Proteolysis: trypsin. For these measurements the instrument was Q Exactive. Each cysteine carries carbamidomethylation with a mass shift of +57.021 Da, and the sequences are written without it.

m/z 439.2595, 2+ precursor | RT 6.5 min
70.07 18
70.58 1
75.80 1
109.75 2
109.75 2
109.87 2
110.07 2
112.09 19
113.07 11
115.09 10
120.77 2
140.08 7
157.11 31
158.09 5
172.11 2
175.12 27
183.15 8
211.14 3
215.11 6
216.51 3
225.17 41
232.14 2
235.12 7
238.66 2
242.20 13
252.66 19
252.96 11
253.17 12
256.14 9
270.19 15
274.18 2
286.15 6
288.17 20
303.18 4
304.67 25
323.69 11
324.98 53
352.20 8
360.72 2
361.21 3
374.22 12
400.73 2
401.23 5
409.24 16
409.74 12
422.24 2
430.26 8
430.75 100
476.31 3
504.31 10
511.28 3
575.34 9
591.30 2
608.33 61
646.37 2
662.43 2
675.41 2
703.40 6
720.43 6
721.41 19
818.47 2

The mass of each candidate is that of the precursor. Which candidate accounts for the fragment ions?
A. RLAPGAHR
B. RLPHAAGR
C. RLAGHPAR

B

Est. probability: 99%
Fragment matches: imm(P) = 70.07; imm(H) = 110.07; imm(R-NH3) = 112.09; y1-H2O+ = 157.11; y1-NH3+ = 158.09; y1+ = 175.12; int(LP-CO) = 183.15; int(LP) = 211.14; y2-NH3+ = 215.11; y2+ = 232.14; int(PH) = 235.12; a2+ = 242.20; b4++ = 252.66; b2-NH3+ = 253.17; y5++ = 256.14; b2+ = 270.19; y3-NH3+ = 286.15; b5++ = 288.17; y3+ = 303.18; y6++ = 304.67; b6++ = 323.69; b7++ = 352.20; y7++ = 361.21; y4+ = 374.22; precursor-H2O++ = 430.26; precursor-NH3++ = 430.75; a4+ = 476.31; b4+ = 504.31; y5+ = 511.28; b5+ = 575.34; y6-NH3+ = 591.30; y6+ = 608.33; b6+ = 646.37; a7+ = 675.41; b7+ = 703.40; y7+ = 721.41